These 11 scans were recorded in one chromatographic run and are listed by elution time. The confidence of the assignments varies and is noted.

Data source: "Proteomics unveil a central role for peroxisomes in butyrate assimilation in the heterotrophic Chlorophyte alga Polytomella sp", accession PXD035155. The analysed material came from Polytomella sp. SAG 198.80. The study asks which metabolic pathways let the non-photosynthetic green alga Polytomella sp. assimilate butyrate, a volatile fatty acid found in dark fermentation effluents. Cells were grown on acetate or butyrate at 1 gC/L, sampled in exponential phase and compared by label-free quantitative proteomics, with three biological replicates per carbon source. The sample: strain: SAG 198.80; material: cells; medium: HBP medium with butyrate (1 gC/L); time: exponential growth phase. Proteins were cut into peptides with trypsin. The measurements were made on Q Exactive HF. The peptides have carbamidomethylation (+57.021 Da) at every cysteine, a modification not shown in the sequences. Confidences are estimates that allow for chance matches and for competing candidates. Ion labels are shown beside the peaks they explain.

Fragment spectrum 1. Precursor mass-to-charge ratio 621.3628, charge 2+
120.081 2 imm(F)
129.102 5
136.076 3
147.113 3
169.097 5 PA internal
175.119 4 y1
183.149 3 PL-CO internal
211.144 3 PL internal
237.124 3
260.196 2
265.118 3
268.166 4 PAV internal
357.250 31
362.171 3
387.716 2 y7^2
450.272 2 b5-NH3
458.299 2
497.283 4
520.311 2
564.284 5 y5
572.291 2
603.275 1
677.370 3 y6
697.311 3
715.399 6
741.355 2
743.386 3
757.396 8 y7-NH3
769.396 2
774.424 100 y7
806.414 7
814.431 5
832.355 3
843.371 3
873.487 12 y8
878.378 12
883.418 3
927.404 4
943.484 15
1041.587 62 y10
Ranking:
* AKPAVPLGANFR picked at isotope +1 (confidence 98%)

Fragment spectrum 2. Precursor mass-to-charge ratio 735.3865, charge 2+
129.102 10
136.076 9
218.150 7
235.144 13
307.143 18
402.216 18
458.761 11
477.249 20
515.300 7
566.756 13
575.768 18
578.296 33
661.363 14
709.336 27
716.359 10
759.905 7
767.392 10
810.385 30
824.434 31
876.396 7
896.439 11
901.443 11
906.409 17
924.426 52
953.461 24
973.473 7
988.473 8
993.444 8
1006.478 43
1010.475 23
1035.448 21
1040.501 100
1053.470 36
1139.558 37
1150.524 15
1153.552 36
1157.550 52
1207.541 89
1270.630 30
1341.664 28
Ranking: unassigned

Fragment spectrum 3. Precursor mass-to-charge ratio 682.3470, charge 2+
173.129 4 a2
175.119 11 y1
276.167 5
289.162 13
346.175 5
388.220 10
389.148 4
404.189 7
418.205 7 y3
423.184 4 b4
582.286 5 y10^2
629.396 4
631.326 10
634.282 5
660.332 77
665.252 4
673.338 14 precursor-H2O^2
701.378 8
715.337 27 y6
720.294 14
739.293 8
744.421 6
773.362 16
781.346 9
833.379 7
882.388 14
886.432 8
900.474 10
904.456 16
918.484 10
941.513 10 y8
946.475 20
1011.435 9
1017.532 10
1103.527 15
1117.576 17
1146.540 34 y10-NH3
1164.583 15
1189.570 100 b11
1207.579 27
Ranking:
* TVAELIPAEQDR and a sodium ion in place of a proton (+21.982 Da), position not fixed by the fragments (confidence 25%)
* something unlisted (confidence 75%)

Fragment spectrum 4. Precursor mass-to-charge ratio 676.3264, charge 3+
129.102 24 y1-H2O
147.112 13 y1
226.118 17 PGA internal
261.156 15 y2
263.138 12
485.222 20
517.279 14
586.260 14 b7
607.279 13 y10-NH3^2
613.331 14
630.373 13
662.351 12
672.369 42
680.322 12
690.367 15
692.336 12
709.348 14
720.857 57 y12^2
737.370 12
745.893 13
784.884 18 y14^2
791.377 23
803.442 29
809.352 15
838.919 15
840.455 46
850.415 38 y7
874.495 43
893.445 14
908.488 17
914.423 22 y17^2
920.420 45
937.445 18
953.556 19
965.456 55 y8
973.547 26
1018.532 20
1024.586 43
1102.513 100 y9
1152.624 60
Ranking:
* TPGAMGAPIQHDAEEFLNK picked at isotope +1 (confidence 90%)

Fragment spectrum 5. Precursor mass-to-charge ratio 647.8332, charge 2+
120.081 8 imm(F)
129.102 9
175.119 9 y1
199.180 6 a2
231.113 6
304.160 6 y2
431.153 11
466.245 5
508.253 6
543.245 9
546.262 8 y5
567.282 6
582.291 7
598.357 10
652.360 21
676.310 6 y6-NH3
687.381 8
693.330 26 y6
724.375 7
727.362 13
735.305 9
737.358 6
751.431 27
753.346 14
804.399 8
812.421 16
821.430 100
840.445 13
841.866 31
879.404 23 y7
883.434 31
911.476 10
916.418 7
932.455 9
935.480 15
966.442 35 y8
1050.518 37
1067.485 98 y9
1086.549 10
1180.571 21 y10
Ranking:
* ILTSWFNGAER picked at isotope +1 (confidence 99%)

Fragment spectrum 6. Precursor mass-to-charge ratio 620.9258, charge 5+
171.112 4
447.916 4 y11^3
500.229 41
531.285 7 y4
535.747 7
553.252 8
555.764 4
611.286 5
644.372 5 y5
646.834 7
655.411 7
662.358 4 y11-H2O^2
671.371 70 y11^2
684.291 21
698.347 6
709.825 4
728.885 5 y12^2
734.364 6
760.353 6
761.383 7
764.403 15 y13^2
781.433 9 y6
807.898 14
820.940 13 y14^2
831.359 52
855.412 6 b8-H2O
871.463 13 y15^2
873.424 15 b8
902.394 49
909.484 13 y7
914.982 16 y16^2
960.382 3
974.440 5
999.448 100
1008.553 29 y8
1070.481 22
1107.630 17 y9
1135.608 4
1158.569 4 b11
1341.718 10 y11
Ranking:
* IASKEESQLGDISTLADPHVVQHLIENR picked at isotope +1 (confidence 99%)

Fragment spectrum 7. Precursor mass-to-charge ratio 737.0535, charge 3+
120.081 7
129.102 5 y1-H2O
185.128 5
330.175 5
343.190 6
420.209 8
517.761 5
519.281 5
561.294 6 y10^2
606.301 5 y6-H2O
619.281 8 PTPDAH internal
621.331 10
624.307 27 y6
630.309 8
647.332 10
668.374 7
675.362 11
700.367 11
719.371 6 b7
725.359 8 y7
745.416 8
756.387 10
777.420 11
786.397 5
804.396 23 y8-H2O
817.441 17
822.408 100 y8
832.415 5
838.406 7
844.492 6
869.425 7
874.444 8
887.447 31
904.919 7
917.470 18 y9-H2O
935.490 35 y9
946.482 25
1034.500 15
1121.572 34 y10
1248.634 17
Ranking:
* GSNVYVVTGPLWLPTPDAHGK picked at isotope +1 (confidence 90%)

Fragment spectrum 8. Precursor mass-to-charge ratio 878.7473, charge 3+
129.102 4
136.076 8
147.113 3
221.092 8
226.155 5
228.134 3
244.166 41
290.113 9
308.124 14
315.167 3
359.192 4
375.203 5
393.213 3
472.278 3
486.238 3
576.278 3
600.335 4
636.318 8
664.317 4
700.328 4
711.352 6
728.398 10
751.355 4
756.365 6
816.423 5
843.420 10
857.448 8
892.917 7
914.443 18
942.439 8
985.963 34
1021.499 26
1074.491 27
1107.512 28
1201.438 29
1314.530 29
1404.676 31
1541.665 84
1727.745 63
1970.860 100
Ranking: unknown

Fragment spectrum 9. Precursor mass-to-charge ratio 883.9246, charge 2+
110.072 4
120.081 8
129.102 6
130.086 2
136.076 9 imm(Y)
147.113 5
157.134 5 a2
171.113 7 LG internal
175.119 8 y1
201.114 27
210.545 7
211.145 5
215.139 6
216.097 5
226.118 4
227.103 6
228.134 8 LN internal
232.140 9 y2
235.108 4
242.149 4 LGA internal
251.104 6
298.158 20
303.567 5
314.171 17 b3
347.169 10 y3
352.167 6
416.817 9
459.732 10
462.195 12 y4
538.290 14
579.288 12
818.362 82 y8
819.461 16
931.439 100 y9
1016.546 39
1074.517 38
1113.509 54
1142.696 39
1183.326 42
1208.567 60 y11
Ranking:
* ALEMLNYLGAIDDDGR picked at isotope +1 (confidence 99%)

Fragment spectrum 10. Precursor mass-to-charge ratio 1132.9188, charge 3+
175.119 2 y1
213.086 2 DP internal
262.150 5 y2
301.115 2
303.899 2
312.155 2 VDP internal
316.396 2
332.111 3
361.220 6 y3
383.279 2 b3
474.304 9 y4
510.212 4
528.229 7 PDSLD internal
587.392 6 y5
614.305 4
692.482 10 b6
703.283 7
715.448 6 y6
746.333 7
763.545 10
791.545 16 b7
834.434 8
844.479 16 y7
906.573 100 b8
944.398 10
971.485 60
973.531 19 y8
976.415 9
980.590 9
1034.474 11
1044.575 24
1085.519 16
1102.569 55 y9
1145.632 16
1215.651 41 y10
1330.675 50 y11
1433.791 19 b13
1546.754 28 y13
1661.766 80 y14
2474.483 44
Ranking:
* LIRPLVVDPDSLDSTLDSEDLEEEQILVSR picked at isotope +1 (confidence 99%)

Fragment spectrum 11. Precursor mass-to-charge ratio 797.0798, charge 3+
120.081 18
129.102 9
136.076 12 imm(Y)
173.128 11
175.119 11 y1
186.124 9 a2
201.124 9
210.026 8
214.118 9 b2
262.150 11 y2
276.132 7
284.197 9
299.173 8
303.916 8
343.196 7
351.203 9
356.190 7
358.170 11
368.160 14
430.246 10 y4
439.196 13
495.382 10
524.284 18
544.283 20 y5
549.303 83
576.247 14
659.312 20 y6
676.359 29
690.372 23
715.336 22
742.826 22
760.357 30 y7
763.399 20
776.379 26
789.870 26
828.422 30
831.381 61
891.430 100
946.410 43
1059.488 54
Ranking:
* NVLDIVGKYDVILDATDNPASR picked at isotope +1 (confidence 70%)
* N(deam)VLDIVGKYDVILDATDNPASR (confidence 15%)